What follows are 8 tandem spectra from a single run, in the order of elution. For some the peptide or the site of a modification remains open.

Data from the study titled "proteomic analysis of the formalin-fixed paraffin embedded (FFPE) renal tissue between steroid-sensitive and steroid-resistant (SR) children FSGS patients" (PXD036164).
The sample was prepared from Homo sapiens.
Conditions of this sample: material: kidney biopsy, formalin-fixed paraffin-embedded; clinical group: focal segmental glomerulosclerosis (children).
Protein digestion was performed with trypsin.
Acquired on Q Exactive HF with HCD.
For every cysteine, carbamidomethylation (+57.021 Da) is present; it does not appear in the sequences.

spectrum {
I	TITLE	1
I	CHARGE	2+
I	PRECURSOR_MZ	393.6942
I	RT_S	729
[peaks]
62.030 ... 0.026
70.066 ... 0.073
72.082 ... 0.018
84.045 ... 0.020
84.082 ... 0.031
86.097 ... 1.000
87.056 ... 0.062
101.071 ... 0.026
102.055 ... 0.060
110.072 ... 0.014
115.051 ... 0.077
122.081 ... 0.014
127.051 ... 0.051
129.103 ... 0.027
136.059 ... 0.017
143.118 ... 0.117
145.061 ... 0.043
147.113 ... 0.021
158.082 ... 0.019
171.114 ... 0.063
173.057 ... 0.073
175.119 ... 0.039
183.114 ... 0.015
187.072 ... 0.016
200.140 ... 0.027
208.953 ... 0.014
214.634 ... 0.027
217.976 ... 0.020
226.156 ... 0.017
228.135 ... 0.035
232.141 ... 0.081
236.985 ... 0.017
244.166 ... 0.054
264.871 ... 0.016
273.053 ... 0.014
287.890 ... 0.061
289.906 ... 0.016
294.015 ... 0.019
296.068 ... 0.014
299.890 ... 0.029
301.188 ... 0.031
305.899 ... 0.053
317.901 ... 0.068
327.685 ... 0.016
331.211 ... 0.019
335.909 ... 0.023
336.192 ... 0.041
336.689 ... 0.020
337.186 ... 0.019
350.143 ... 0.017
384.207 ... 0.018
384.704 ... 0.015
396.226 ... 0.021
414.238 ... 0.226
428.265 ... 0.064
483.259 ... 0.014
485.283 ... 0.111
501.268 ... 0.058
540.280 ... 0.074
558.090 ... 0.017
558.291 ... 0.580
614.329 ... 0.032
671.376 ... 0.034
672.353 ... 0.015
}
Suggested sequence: GDPGEVGR [35%] or none of these [65%]
Precursor neutral mass: 785.374 Da
Fragment assignments: 232.141 y(2) | 173.057 b(2) | 70.066 imm. P | 102.055 imm. E | 145.061 a(2) | 175.119 y(1) | 614.329 y(6) | 84.045 imm. E-H2O | 331.211 y(3) | 72.082 imm. V

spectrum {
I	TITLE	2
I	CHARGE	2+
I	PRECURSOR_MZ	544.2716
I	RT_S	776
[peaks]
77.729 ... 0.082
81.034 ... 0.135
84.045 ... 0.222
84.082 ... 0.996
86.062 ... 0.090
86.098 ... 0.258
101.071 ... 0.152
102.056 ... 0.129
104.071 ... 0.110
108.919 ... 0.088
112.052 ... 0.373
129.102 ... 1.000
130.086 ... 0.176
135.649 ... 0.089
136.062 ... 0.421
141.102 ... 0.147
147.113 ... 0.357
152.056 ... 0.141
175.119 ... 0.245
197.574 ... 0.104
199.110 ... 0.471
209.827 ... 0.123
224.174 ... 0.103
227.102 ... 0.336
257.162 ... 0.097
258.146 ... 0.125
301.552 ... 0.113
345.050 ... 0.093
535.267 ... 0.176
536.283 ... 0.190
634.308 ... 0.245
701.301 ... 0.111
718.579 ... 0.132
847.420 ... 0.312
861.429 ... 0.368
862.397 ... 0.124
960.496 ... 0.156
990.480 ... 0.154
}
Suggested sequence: none found
Precursor neutral mass: 1086.529 Da

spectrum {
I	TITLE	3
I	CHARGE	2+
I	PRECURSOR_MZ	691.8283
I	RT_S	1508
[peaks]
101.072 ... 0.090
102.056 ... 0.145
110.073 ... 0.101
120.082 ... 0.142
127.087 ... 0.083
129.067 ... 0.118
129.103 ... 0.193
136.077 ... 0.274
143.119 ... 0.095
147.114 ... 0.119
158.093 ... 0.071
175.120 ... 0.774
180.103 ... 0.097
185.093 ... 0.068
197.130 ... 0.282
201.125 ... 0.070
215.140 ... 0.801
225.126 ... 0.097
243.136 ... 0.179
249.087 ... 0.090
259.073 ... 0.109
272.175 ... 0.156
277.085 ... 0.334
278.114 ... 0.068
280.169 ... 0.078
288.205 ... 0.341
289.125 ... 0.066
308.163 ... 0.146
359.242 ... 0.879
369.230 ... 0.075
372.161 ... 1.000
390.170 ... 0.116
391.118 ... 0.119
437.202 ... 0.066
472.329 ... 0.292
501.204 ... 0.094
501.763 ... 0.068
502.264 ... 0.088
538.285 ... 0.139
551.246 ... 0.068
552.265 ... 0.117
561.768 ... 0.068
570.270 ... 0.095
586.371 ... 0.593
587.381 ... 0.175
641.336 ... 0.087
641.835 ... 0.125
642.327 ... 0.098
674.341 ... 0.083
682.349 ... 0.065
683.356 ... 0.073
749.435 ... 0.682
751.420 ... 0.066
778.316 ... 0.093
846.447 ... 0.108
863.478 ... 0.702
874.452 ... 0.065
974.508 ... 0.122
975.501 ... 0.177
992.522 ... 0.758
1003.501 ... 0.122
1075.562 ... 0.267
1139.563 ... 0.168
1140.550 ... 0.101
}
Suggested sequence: none found
Precursor neutral mass: 1381.642 Da
Several fragments fit a peptide of similar m/z: EIM[Oxidation]ENYNIALR (2+, m/z 691.35): 175.120 y(1) | 243.136 b(2) | 288.205 y(2) | 359.242 y(3) | 390.170 b(3) | 586.371 y(5) | 749.435 y(6) | 863.478 y(7) | 992.522 y(8)

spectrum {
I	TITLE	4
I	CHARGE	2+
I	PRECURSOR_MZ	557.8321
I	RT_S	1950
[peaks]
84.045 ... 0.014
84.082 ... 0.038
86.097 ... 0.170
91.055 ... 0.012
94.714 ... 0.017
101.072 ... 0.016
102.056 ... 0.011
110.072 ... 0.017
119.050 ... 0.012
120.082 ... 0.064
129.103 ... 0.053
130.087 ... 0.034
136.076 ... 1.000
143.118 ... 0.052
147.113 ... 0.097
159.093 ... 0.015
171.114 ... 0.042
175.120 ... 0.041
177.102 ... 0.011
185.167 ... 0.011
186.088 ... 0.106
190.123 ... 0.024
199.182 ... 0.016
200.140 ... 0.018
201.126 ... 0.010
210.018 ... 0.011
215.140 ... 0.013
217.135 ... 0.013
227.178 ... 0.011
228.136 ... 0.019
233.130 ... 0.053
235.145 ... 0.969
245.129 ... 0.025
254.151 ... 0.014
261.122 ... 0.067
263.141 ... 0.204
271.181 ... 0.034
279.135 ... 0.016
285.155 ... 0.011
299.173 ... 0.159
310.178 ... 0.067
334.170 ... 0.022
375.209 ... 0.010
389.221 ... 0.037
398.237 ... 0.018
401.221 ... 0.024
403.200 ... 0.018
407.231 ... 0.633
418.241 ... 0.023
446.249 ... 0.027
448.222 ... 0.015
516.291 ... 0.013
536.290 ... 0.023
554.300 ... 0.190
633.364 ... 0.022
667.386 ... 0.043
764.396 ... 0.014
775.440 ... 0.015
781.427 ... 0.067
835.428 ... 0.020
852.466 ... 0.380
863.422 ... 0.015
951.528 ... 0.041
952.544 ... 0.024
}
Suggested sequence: unknown
Precursor neutral mass: 1113.650 Da
Several fragments fit a peptide of similar m/z: YVANLFPYK (2+, m/z 557.81): 147.113 y(1) | 263.141 b(2) | 310.178 y(2) | 407.231 y(3) | 448.222 b(4) | 554.300 y(4) | 667.386 y(5) | 781.427 y(6) | 852.466 y(7) | 951.528 y(8)

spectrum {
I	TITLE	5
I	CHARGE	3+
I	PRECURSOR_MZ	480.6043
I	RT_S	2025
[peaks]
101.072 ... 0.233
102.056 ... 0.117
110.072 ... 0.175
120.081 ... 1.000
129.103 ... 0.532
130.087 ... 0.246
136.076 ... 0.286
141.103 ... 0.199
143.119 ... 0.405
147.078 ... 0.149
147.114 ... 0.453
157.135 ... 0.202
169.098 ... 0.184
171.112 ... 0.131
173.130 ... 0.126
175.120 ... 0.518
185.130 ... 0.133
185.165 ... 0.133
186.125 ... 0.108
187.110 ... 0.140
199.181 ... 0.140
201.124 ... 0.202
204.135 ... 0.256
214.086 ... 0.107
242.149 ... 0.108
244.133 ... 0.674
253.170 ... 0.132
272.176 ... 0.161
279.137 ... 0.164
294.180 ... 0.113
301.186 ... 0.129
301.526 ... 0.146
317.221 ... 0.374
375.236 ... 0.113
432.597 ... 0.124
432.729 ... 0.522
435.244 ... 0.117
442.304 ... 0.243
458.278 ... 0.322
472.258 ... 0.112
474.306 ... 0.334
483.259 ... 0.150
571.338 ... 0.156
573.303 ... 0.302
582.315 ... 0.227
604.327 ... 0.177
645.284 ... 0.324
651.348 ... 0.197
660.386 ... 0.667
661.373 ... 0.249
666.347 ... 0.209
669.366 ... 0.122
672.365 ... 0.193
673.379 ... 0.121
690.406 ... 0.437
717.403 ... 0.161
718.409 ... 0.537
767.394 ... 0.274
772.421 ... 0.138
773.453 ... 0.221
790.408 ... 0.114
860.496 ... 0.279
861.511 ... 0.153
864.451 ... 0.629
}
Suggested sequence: none found
Precursor neutral mass: 1438.791 Da

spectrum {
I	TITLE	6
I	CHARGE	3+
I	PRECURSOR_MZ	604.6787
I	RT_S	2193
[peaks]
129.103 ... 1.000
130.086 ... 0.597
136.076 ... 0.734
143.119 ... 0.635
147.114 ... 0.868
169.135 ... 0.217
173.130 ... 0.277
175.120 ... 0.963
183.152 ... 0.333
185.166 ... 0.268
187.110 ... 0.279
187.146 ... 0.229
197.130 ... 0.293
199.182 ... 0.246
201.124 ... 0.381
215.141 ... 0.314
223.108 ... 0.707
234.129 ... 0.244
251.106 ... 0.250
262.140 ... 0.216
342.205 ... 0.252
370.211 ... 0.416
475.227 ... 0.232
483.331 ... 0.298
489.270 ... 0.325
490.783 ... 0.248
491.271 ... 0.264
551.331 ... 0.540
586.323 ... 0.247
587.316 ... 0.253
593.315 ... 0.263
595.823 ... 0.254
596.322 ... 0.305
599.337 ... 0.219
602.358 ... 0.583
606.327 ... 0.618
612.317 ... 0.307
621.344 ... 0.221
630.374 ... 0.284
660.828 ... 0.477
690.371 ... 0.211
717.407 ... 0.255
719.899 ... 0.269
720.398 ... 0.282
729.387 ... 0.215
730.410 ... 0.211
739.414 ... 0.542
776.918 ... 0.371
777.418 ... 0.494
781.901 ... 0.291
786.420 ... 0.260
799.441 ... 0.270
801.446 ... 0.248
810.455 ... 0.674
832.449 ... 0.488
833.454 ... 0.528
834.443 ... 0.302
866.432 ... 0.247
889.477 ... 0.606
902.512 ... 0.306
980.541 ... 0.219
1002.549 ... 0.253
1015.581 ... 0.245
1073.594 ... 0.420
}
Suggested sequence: no reliable match
Precursor neutral mass: 1811.014 Da

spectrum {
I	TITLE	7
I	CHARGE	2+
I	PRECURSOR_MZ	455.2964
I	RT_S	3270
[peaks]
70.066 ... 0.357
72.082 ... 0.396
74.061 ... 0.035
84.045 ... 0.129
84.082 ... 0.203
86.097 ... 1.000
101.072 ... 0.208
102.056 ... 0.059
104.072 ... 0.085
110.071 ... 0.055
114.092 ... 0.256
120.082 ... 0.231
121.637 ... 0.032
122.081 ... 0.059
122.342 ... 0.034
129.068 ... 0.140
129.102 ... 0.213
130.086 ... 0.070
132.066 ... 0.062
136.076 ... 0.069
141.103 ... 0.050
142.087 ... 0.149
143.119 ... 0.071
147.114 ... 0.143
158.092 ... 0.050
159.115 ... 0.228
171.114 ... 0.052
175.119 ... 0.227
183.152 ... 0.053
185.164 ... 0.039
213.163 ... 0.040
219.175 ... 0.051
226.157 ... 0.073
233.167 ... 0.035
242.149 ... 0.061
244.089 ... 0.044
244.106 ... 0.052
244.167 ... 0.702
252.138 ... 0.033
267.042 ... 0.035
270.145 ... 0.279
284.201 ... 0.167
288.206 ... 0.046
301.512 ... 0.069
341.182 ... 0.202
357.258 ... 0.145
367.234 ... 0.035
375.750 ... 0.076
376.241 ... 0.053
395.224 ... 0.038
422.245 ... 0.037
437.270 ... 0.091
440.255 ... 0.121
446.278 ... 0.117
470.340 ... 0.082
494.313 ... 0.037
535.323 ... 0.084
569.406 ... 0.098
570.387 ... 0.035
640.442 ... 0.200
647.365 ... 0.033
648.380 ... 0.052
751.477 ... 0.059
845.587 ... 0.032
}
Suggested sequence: none found
Precursor neutral mass: 908.578 Da

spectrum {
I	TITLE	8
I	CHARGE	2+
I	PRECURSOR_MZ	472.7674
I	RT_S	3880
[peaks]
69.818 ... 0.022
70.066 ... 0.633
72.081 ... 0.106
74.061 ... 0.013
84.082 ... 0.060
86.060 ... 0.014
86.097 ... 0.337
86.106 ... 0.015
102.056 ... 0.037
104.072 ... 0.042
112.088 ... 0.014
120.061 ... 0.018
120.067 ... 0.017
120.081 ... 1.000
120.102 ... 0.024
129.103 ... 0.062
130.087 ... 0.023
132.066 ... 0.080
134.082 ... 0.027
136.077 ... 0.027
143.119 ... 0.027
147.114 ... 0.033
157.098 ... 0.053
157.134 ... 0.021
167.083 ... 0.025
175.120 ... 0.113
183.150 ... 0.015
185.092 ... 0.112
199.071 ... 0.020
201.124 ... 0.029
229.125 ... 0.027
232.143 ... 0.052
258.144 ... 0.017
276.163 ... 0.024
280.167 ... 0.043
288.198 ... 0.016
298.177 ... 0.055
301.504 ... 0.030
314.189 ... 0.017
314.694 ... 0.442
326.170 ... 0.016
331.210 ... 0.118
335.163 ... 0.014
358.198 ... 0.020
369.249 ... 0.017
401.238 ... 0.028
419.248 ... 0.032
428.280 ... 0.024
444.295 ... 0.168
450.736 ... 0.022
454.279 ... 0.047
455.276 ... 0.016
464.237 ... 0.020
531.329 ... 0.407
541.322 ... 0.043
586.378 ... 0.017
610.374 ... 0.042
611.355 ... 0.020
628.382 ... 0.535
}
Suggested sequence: no reliable match
Precursor neutral mass: 943.520 Da